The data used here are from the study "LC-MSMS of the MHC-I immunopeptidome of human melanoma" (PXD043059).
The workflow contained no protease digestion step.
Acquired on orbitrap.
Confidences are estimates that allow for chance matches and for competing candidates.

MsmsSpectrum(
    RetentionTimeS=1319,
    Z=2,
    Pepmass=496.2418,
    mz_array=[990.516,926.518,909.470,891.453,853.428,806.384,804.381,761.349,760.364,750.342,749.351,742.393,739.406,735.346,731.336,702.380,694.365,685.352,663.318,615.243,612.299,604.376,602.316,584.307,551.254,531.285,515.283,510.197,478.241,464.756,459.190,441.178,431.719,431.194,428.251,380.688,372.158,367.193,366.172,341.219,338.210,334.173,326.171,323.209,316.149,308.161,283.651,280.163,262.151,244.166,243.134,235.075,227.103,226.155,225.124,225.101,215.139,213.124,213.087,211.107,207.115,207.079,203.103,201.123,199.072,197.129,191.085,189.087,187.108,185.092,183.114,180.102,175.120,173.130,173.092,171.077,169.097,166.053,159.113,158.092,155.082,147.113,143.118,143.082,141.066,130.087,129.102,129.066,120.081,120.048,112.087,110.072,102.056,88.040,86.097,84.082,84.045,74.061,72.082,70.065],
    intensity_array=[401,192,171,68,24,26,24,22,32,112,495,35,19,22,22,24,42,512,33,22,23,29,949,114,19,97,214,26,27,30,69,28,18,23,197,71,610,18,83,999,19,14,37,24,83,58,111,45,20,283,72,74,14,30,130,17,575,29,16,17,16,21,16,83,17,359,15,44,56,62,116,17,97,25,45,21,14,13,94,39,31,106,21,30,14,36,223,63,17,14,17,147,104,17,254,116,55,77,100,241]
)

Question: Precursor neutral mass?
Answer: (m/z − 1.00728) × 2 = 990.469 Da.

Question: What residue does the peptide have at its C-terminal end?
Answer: K = lysine.

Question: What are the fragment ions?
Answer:
- imm P, 70.065
- imm E-18, 84.045
- imm K-17, 84.082
- imm L/I, 86.097
- a1, 102.056
- y1-18, 129.102
- y1-17, 130.087
- y1, 147.113
- internal SP, 185.092
- internal M[+15.9949]S-28, 207.079
- a2, 215.139
- b2-18, 225.124
- y2-18, 226.155
- internal M[+15.9949]S, 235.075
- b2, 243.134
- y2, 244.166
- y3-18, 323.209
- b3-64, 326.171
- y3, 341.219
- y7-18(2+), 366.172
- b3-18, 372.158
- y4, 428.251
- y8(2+), 431.719
- b4-18, 459.190
- y5, 515.283
- y6-18, 584.307
- y6, 602.316
- y7-64, 685.352
- y7-18, 731.336
- y7, 749.351

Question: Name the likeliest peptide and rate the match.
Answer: EIM[+15.9949]SSSPPK (prob. 0.99)

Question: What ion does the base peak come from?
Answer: You are looking at y3 at m/z 341.219, which corresponds to the last 3 residues (PPK), charge 1+.